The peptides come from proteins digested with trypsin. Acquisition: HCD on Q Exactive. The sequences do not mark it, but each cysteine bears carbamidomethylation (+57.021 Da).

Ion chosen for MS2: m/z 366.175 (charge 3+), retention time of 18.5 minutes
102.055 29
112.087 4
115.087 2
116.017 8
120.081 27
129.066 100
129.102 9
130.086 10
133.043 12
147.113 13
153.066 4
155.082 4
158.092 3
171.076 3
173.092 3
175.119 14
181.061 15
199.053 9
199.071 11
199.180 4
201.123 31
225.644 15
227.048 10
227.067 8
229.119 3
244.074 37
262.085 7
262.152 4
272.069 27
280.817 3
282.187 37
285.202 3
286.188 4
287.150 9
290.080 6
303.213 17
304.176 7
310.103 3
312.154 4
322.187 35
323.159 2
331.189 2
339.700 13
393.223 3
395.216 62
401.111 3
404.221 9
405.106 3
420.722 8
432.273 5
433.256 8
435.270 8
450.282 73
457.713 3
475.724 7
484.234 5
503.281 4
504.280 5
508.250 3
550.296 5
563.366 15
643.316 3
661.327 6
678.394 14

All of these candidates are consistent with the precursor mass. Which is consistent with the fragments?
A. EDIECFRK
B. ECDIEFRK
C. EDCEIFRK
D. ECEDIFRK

D
b and y ions matched to peaks: 5 for A, 8 for B, 8 for C and 11 for D.

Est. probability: 0.99
Matched peaks: a1 (102.055), imm R-NH3 (112.087), imm F (120.081), y1-H2O (129.102), y1-NH3 (130.086), imm C(cam) (133.043), y1 (147.113), internal DI-CO (201.123), y3++ (225.644), internal DI (229.119), a2 (262.085), b2-H2O (272.069), y4++ (282.187), y2-H2O (285.202), y2-NH3 (286.188), b2 (290.080), y2 (303.213), internal FR (304.176), y7+++ (323.159), y5-NH3++ (331.189), y5++ (339.700), y6-H2O++ (395.216), b3-H2O (401.111), y6++ (404.221), internal CED (405.106), y3-H2O (432.273), y3-NH3 (433.256), y3 (450.282), y7-NH3++ (475.724), y7++ (484.234), y4 (563.366), y5 (678.394)